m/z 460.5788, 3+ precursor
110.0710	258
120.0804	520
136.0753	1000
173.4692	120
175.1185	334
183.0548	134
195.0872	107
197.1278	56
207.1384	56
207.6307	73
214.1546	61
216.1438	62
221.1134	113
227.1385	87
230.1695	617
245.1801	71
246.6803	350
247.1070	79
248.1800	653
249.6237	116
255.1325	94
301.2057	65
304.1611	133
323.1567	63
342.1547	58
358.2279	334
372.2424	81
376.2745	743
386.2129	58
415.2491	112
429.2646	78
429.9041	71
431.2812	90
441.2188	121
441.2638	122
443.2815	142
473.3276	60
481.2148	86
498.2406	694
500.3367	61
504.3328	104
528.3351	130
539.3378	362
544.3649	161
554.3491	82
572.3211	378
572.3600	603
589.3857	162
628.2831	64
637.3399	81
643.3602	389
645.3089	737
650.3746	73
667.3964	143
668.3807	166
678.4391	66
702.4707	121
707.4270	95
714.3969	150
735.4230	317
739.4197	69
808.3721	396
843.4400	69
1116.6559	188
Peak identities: 175.1185: y1; 304.1611: y2; 441.2188: y3; 221.1134: y3++; 498.2406: y4; 249.6237: y4++; 645.3089: y5; 323.1567: y5++; 808.3721: y6; 358.2279: b1; 572.3600: b3; 735.4230: b4; 481.2148: y4-NH3; 628.2831: y5-NH3; 441.2638: b2-H2O; 554.3491: b3-H2O; 431.2812: a2; 544.3649: a3; 707.4270: a4; 195.0872: internal-GH; 342.1547: internal-FGH; 110.0710: Imm-H; 120.0804: Imm-F; 136.0753: Imm-Y; 230.1695: whole tag
Likeliest peptide: [TMT6plex]-QTLYFGHER
Chance of being right: 0.99
Modified residues: a TMT 6/10/11-plex tag on the N-terminus | Backbone bonds with an ion: 7 of 8 | Source protein: AB hydrolase-1 domain-containing protein (CTHT_0018080, G0S2Q4) | Taxon: Chaetomium thermophilum | Neutral mass: 1378.715 Da
Likely interfering peptide: [TMT6plex]-AAAEAAEYK[TMT6plex], 3+, precursor 461.26. Ions: 372.2424: b2; 376.2745: y1; 443.2815: b3; 539.3378: y2; 572.3211: b4; 643.3602: b5; 668.3807: y3; 714.3969: b6; 739.4197: y4; 843.4400: b7

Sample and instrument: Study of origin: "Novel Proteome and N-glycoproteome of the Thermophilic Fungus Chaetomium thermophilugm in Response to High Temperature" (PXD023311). The sample was sourced from Thermochaetoides thermophila. Sample conditions: strain: CGMCC 3.17990; material: mycelium; medium: CCM medium; time: 3 days growth; temperature: 30, 50 and 55 °C mixed in one TMT set; fraction: 8. Proteins were cut into peptides with trypsin. Instrument: Q Exactive Plus (fragmentation by HCD).